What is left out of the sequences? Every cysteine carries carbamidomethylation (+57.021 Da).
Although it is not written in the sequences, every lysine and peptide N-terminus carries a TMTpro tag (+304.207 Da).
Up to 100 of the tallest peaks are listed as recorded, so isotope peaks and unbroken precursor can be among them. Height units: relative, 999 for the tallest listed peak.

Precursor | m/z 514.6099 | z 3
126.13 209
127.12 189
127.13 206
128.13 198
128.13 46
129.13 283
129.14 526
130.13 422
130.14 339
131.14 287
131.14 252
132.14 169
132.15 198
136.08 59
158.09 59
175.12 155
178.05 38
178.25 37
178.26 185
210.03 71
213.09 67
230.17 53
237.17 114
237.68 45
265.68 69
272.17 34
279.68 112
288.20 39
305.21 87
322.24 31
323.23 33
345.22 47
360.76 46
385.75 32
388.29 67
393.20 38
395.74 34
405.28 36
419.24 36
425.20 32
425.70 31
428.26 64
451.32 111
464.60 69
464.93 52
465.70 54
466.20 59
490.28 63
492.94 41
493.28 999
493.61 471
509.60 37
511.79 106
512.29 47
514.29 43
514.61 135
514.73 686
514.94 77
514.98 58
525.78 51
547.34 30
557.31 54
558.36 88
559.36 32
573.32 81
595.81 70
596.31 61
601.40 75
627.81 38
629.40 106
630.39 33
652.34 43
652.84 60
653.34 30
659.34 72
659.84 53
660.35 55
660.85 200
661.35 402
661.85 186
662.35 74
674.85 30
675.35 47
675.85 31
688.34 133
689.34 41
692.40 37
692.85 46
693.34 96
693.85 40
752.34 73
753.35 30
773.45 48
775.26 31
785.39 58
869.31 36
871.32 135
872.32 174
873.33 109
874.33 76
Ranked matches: {"LRSEMEM[Oxidation]GLR": "85%", "LRSEM[Oxidation]EMGLR": "5%"}
The site of the modification is ambiguous.
Modifications: oxidation on M7
Molecular formula: C57[13C]7H113N17[15N]2O20S2
Calculated monoisotopic mass: 1540.8026 Da
Explained intensity: 53%
Backbone bonds with an ion: 5 of 9
Source protein: Hexokinase-1 (Hk1, P17710)
Observed mass: 1540.808 Da
Assignments, assuming the first:
reporter ion: 126.13
reporter ion: 127.12
reporter ion: 127.13
reporter ion: 128.13
reporter ion: 128.13
reporter ion: 129.13
reporter ion: 129.14
reporter ion: 130.13
reporter ion: 130.14
reporter ion: 131.14
reporter ion: 131.14
reporter ion: 132.14
reporter ion: 132.15
y1-NH3: 158.09
y1: 175.12
y2: 288.20
whole tag: 305.21
y3: 345.22
b4 2+: 395.74
y4-CH4SO: 428.26
precursor-CH4SO 3+: 493.28
precursor-CH4SO 3+ isotope: 493.61
precursor 3+: 514.61
precursor 3+ isotope: 514.94
b6 2+: 525.78
y5-CH4SO: 557.31
b8 2+: 627.81
b9-H2O 2+: 675.35
b9-H2O 2+ isotope: 675.85
y6-CH4SO: 688.34
y6-CH4SO isotope: 689.34
y6: 752.34
y6 isotope: 753.35
b4-NH3: 773.45

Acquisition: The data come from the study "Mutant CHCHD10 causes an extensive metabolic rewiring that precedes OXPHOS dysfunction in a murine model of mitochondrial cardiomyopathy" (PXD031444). The specimen is from Mus musculus. Experimental condition: material: heart. Proteins were digested with trypsin. Instrument = Orbitrap Fusion Lumos; fragmentation = HCD.